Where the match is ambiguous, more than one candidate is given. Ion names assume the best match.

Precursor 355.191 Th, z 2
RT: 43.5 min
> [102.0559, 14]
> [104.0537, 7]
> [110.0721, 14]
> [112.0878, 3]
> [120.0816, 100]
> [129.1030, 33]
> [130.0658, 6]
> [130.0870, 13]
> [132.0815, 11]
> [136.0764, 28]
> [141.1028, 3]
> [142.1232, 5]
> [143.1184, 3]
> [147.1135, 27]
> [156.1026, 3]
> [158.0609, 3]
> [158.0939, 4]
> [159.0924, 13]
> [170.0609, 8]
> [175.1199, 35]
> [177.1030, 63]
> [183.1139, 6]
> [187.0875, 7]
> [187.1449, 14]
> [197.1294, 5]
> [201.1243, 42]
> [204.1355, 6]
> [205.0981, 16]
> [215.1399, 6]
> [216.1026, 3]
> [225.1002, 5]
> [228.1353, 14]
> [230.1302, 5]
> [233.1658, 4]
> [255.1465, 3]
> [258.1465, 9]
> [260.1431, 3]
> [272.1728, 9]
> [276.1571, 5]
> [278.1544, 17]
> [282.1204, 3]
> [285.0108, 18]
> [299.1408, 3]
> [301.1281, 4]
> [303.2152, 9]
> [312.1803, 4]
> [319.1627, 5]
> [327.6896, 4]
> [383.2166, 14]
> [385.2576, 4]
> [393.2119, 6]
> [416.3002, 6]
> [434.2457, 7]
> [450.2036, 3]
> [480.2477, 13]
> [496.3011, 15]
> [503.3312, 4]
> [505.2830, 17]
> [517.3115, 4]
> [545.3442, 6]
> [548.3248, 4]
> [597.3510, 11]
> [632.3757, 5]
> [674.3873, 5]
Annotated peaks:
  147.1135 y1 +K
  278.1544 y2 +M
  434.2457 y4 +GV
  505.2830 y5 +A
  205.0981 b2 +GF
  129.1030 y1-H2O
  130.0870 y1-NH3
  260.1431 y2-H2O
  187.0875 b2-H2O
  177.1030 a2
  228.1353 int AGV
  104.0537 Imm-M
  120.0816 Imm-F
Best hit: GFAGVMK
How sure: probable
Next best: none found
PTMs: none; Elemental formula: C32H52N8O8S; Calculated monoisotopic mass: 708.3629 Da; Share of listed intensity explained: 43%; Backbone bonds with an ion: 4 of 6; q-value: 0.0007; Protein: Large ribosomal subunit protein uL3m (CAALFM_CR00490WA, A0A1D8PRP6); Position in protein: 188-194; Order not fixed by the main ion series: G1-F2, G4-V5

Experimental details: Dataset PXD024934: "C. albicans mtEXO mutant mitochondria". The sample comes from Candida albicans. Conditions of this sample: material: isolated mitochondria; extract: FASP trypsin digest. Cleaved with trypsin. The instrument was LTQ Orbitrap Elite, and the fragmentation method was HCD.